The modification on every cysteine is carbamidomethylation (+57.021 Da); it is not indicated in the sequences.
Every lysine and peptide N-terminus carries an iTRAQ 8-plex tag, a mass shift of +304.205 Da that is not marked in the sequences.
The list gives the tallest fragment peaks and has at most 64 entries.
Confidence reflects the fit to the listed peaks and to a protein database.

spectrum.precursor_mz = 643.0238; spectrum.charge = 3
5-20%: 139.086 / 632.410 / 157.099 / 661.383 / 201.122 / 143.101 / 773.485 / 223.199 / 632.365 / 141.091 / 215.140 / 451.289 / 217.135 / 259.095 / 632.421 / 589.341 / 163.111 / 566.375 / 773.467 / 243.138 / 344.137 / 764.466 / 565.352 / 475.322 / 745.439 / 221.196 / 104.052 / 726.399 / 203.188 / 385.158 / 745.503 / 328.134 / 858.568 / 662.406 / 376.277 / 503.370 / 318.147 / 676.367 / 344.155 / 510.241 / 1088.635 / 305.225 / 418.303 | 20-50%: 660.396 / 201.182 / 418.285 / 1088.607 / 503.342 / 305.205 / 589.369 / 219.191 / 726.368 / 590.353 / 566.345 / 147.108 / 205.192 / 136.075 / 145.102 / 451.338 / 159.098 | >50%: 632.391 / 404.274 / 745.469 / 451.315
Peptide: VVELLDDLCDK
Probability correct: 0.99
Modified residues: only the fixed ones | Explained intensity: 31% | Cleavages seen: 9 of 10 | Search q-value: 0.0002
Peak assignments: 376.277 a1, 404.274 b1, 451.315 y1, 503.342 b2, 566.345 y2, 632.391 b3, 726.368 y3, 745.469 b4, 858.568 b5, 1088.607 b7

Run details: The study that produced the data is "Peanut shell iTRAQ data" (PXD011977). Sample species: Arachis hypogaea. The sample: run type: fraction series; material: shell; extract: high-pH reversed-phase peptide fraction; itraq channels: mixed treatment conditions. For digestion, trypsin was used. The experiment used TripleTOF 5600 as its mass spectrometer.